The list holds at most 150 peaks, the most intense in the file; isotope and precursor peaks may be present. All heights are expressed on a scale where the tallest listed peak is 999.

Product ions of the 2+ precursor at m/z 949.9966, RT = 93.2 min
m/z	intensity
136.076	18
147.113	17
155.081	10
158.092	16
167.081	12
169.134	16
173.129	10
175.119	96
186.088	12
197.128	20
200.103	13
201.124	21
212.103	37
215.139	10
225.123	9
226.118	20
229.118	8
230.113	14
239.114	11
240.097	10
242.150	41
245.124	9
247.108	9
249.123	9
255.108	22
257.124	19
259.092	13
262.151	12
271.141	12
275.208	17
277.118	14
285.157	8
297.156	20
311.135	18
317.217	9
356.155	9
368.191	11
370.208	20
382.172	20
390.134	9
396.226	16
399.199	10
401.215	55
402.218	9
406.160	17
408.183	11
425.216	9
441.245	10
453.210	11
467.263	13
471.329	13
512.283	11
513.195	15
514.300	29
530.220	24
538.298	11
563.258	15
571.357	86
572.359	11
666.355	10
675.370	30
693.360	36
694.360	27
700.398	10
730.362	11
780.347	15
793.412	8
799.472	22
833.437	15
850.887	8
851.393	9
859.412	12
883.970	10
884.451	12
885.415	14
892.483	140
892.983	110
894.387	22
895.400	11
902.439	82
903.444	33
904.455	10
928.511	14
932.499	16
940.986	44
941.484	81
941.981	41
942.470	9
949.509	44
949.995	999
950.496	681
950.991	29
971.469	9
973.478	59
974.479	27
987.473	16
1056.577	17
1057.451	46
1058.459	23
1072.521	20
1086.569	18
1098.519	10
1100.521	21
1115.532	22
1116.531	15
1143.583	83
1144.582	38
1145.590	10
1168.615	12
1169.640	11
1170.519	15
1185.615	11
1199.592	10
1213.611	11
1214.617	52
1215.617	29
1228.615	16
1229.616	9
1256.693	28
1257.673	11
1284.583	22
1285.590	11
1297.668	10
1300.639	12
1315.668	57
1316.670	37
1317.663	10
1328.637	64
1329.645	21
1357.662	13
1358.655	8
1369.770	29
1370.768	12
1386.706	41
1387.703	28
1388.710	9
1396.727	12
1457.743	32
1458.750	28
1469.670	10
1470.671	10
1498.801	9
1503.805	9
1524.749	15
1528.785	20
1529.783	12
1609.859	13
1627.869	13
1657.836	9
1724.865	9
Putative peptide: DREEISLQEVEPVISR (high)
Mods: none
Calculated mass: 1897.9745 Da
Precursor error: +2.2 ppm
Explained intensity: 57%
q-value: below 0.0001
Organism: Mus musculus
Stretches of unproven order: P12-V13
Assignments: 949.995 p++, 950.496 p++ iso1, 892.483 y15++, 892.983 y15++ iso1, 175.119 y1, 571.357 y5, 941.484 p-NH3++, 1328.637 b11, 940.986 p-H2O++, 941.981 p-NH3++ iso1, 950.991 p++ iso2, 1369.770 y12, 1256.693 y11, 530.220 b4, 255.108 b2-NH3, 799.472 y7, 1100.521 b9, 1329.645 b11 iso1, 1072.521 a9, 1056.577 y9, 158.092 y1-NH3, 513.195 b4-NH3, 1524.749 b13, 928.511 y8, 1627.869 y14, 1609.859 y14-H2O, 262.151 y2, 1300.639 a11, 1370.768 y12 iso1, 572.359 y5 iso1, 1169.640 y10, 1199.592 b10, 700.398 y6, 883.970 y15-NH3++, 971.469 b8, 1724.865 b15, 245.124 y2-NH3, 1498.801 y13
Probable second peptide in the scan: YTFEEIQQETDIPER, 2+, precursor 949.45. Ions: 401.215 y3, 514.300 y4, 859.412 y7, 987.473 y8, 1115.532 y9, 1228.615 y10, 1357.662 y11

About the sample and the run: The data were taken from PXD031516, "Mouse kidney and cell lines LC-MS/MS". The sample was sourced from Mus musculus. Digested with trypsin. These are HCD spectra.